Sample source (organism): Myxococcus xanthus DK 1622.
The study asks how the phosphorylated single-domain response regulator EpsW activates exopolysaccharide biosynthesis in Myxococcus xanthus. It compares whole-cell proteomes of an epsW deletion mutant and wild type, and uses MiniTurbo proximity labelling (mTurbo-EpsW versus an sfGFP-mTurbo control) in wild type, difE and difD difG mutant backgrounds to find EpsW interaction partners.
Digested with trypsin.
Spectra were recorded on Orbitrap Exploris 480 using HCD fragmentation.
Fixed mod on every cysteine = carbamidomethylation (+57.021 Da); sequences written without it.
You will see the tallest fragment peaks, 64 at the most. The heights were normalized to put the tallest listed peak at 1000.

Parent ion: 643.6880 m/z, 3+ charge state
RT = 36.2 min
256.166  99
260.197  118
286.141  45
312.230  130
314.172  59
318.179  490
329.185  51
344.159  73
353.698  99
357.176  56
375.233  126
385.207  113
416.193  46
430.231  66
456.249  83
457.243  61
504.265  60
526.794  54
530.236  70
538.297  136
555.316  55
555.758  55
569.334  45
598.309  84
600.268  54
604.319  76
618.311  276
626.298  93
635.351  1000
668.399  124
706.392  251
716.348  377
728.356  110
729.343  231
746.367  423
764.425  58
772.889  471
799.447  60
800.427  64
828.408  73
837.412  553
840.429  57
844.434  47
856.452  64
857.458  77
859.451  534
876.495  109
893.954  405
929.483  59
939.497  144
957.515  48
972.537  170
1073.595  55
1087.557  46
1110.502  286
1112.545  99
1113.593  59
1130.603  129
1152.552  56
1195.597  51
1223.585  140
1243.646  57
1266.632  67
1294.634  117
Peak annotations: y2 (260.197), y4 (504.265), y5 (618.311), y6 (746.367), y7 (859.451), y7++ (430.231), y8 (972.537), y9 (1073.595), y10 (1130.603), b3 (312.230), b7 (668.399), b8 (799.447), b9 (856.452), b10 (957.515), y6-H2O (728.356), y6-NH3 (729.343), y10-NH3 (1113.593), y11-H2O (1243.646), b10-H2O (939.497), internal LDG (286.141), internal LDGA (357.176), internal VLDG (385.207)
Match: VLVLDGAMGTLLQNEDLK
Assignment confidence: 90%
Formula: C84H145N21O28S
Theoretical neutral mass: 1928.0289 Da
Precursor mass error: +6.9 ppm
Intensity explained: 33%
Protein match: Methionine synthase (metH, Q1DAW7)
Organism: Myxococcus xanthus
Stretches of unproven order: V1-V3, L4-A7, E15-D16, L17-K18